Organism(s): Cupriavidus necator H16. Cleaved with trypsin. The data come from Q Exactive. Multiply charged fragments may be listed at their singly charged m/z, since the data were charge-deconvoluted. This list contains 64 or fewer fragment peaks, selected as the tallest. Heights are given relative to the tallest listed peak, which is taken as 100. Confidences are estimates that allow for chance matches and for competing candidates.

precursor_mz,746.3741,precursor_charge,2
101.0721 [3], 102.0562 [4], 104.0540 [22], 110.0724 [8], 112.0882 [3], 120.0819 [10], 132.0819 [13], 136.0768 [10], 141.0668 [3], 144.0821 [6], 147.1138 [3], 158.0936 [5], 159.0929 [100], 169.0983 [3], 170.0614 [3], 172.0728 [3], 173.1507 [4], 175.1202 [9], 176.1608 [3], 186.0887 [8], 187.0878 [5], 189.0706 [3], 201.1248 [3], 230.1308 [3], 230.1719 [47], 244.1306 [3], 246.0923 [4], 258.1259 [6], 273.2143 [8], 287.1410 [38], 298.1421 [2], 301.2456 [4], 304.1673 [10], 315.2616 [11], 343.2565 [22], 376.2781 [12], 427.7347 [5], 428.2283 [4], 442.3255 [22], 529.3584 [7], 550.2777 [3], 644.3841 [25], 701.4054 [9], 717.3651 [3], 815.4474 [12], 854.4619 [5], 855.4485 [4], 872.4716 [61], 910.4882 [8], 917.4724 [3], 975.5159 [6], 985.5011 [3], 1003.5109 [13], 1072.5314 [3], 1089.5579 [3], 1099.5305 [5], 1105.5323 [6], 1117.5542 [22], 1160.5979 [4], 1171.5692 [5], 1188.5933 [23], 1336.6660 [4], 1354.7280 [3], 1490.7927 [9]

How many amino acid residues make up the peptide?
It contains 12 residues.

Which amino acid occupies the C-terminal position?
It is valine (V).

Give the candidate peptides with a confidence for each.
(tmt)-IVSDGNGMNAWV, probability 99%

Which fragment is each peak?
104.05 is M immonium, 158.09 is int NA-CO, 159.09 is W immonium, 172.07 is int GN, 186.09 is int NA, 189.07 is int GM, 230.13 is int AW-CO, 230.17 is tag ion, 246.09 is int MN, 258.13 is int AW, 304.17 is y2, 315.26 is a1, 343.26 is b1, 442.33 is b2, 529.36 is b3, 644.38 is b4, 701.41 is b5, 815.45 is b6, 854.46 is b7-H2O, 855.45 is b7-NH3, 872.47 is b7, 975.52 is a8, 985.50 is b8-H2O, 1003.51 is b8, 1089.56 is a9, 1117.55 is b9, 1160.60 is a10, 1171.57 is b10-NH3, 1188.59 is b10

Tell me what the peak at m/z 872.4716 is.
Assignment for m/z 872.4716: b7, i.e. the first 7 residues (IVSDGNG), charge 1+.

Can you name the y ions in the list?
y2.